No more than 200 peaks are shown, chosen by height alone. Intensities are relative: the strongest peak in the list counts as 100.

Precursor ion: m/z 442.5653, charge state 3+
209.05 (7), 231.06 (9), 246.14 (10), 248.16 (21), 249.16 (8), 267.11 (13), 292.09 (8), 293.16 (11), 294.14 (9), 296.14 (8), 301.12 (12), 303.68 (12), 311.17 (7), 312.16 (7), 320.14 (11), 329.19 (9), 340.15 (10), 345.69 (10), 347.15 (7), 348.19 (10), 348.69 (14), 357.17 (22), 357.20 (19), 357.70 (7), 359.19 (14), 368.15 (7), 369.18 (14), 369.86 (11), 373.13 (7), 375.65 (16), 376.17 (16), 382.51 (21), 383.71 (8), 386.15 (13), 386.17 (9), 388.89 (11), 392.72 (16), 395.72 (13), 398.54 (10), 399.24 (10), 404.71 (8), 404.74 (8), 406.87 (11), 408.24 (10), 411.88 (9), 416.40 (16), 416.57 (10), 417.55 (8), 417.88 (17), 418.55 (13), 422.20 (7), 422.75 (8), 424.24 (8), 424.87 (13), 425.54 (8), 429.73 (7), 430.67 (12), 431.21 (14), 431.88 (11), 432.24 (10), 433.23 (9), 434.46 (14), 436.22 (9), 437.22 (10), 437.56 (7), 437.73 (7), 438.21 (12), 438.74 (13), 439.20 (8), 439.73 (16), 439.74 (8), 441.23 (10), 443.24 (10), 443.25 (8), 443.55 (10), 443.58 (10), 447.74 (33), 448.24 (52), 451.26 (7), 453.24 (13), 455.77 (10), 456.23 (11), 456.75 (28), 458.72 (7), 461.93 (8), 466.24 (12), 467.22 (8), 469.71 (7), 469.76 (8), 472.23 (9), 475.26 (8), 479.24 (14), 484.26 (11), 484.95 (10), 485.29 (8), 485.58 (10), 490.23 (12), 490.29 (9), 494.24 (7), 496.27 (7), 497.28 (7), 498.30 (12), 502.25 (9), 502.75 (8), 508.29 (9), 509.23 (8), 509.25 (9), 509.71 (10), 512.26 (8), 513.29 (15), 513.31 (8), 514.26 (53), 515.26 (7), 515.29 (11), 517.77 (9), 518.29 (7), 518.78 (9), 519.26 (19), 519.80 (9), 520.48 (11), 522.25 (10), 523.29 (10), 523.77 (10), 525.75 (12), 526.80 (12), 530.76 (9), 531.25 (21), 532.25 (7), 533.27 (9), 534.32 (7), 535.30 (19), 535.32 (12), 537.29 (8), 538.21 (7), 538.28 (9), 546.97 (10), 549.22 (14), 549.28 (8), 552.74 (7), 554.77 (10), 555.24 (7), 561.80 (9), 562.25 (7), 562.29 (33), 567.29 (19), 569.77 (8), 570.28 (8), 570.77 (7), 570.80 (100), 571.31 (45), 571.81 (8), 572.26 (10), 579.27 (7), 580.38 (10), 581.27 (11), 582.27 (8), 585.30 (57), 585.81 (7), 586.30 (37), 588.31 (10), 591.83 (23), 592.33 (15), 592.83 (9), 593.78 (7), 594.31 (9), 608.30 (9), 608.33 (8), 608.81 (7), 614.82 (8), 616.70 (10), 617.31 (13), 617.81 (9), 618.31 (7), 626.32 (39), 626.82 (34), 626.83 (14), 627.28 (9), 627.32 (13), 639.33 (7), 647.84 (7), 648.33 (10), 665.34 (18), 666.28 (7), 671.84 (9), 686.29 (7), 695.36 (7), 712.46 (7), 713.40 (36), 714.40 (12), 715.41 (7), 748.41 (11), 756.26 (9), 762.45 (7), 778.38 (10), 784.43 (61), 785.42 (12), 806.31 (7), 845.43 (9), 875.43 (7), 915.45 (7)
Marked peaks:
| m/z | ion |
|---|---|
| 248.16 | y2 +TK |
| 514.26 | y4 +HE |
| 585.30 | y5 +A |
| 293.16 | y5^2+ |
| 713.40 | y6 +K |
| 357.20 | y6^2+ |
| 784.43 | y7 +A |
| 392.72 | y7^2+ |
| 456.75 | y8^2+ +Q |
| 513.29 | y9^2+ +I |
| 570.80 | y10^2+ +D |
| 301.12 | b3 +GQD |
| 359.19 | y3-H2O |
| 567.29 | y5-H2O |
| 348.19 | y6-H2O^2+ |
| 348.69 | y6-NH3^2+ |
| 383.71 | y7-H2O^2+ |
| 447.74 | y8-H2O^2+ |
| 448.24 | y8-NH3^2+ |
| 561.80 | y10-H2O^2+ |
| 562.29 | y10-NH3^2+ |
| 626.32 | y11-NH3^2+ |
| 466.24 | b9-H2O^2+ |
| 530.76 | b10-H2O^2+ |
| 531.25 | b10-NH3^2+ |
| 267.11 | int(HE) |
| 357.17 | int(QDI) |
| 408.24 | int(AKAH) |
| 439.20 | int(AHET) |
| 357.70 | y6^2+ isotope |
| 515.26 | y4 isotope |
| 571.31 | y10^2+ isotope |
| 571.81 | y10^2+ 2nd isotope |
| 586.30 | y5 isotope |
| 626.82 | y11-NH3^2+ isotope |
| 627.32 | y11-NH3^2+ 2nd isotope |
| 714.40 | y6 isotope |
Call: GQDIQAKAHETK (almost certain, 99%)
Modified residues: none
Elemental formula: C55H92N18O20
Calculated monoisotopic mass: 1324.6735 Da
Matched intensity: 37%
Bonds covered: 8 of 11
Organism: Cicer arietinum
Order not fixed by the main ion series: G1-Q2, H9-E10, T11-K12

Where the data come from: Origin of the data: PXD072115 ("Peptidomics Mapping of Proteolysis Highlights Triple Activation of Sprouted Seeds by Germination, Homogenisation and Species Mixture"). Endogenous peptides loaded on EvoTips; EvoSep One 30 samples-per-day method on a C18 Endurance column (15 cm), 44 min gradient; timsTOF Pro positive mode with TIMS and PASEF data-dependent acquisition, m/z 100-1700. Spectra from timsTOF Pro.